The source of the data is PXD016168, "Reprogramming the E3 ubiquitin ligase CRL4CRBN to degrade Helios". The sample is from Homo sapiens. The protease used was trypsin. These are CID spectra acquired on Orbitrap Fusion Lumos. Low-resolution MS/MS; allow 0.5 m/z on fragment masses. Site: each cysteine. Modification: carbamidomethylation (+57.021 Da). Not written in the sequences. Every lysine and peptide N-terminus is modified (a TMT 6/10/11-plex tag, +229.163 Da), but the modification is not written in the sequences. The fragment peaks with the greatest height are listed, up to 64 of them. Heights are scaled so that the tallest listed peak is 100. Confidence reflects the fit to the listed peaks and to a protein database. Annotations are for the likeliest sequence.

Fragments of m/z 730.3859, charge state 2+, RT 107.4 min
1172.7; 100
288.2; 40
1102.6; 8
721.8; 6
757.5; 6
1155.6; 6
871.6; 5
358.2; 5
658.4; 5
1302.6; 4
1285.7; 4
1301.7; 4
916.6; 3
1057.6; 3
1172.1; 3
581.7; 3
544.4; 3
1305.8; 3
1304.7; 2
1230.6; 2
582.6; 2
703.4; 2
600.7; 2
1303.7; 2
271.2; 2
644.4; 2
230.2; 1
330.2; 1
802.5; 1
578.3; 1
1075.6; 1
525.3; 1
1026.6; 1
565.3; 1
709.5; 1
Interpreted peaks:
mz,ion
288.2,y2+ +IR
703.4,y5+ +NWD
802.5,y6+ +V
916.6,y7+ +N
1102.6,y8+ +W
358.2,b1+ +Q
544.4,b2+ +W
658.4,b3+ +N
757.5,b4+ +V
871.6,b5+ +N
1057.6,b6+ +W
1172.7,b7+ +D
1285.7,b8+ +I
271.2,y2-NH3+
1155.6,b7-NH3+
Best hit: QWNVNWDIR
Certainty: high
PTMs: only the fixed ones
Chemical formula: C64[13C]4H99N18[15N]O17
Theoretical neutral mass: 1458.7571 Da
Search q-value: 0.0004
From protein: Fermitin family homolog 3 (FERMT3, Q86UX7)
Location: 599-607